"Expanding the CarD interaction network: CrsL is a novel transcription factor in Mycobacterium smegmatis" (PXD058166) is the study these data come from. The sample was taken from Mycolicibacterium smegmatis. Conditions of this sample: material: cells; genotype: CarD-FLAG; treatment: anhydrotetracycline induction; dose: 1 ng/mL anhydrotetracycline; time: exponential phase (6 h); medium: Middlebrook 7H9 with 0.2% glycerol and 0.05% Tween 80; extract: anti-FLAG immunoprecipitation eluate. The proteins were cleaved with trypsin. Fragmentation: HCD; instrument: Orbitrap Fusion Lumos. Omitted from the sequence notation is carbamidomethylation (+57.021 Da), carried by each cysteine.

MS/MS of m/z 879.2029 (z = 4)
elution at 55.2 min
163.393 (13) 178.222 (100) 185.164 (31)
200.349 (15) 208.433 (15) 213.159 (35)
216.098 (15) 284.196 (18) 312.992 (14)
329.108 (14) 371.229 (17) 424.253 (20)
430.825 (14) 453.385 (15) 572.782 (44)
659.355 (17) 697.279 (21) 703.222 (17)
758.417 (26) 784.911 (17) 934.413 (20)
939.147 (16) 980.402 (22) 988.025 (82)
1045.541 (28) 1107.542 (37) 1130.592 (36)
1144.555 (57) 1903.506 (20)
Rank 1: VIASAAANAQNNEGLDPSTLVVATVYADEGPTAKR, tentative
Assignments:
163.393 (13) [?] 178.222 (100) [?] 185.164 (31) [a2]
200.349 (15) [?] 208.433 (15) [?] 213.159 (35) [b2]
216.098 (15) [?] 284.196 (18) [b3] 312.992 (14) [?]
329.108 (14) [?] 371.229 (17) [b4] 424.253 (20) [b5-H2O]
430.825 (14) [?] 453.385 (15) [?] 572.782 (44) [?]
659.355 (17) [?] 697.279 (21) [?] 703.222 (17) [?]
758.417 (26) [y7] 784.911 (17) [?] 934.413 (20) [?]
939.147 (16) [?] 980.402 (22) [?] 988.025 (82) [y19^2+]
1045.541 (28) [y20^2+] 1107.542 (37) [y10] 1130.592 (36) [y22^2+]
1144.555 (57) [?] 1903.506 (20) [?]